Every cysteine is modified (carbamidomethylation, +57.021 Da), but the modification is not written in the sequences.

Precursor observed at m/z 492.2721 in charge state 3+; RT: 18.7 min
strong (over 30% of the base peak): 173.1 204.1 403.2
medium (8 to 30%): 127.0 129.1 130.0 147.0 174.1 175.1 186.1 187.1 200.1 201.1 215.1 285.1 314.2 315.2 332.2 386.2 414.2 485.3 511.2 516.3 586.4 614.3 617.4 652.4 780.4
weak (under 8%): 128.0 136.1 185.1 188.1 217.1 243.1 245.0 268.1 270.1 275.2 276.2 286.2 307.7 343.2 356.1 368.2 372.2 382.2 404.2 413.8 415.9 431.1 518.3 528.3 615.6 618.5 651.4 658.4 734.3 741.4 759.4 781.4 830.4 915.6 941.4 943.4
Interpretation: KRDITVLDLGCGK
ID confidence: 0.75
Next best: KNQLISFQNGTPK - 0.15
Another sequence also explains some of the peaks.
Fragment ions for the leading candidate:
129.1  y1-H2O
147.0  y1
186.1  y2-H2O
187.1  y2-NH3
204.1  y2
285.1  b2
307.7  b5 2+
372.2  a3
403.2  y4-H2O
404.2  y4-H2O isotope
414.2  b7 2+
431.1  y8 2+
485.3  a4
516.3  y5-H2O
586.4  a5
614.3  b5
941.4  b8

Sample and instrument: Sample from Homo sapiens. Experimental condition: strain: U2OS; material: cell lysate immunoprecipitate; treatment: neocarzinostatin; time: 2 h; antibody: control IgG; extract: immunoprecipitation, on-bead digestion. Peptides were generated by digestion with trypsin. Tandem mass spectra were obtained on Orbitrap Fusion Lumos by means of HCD fragmentation. Expect fragment mass errors of up to 0.5 m/z.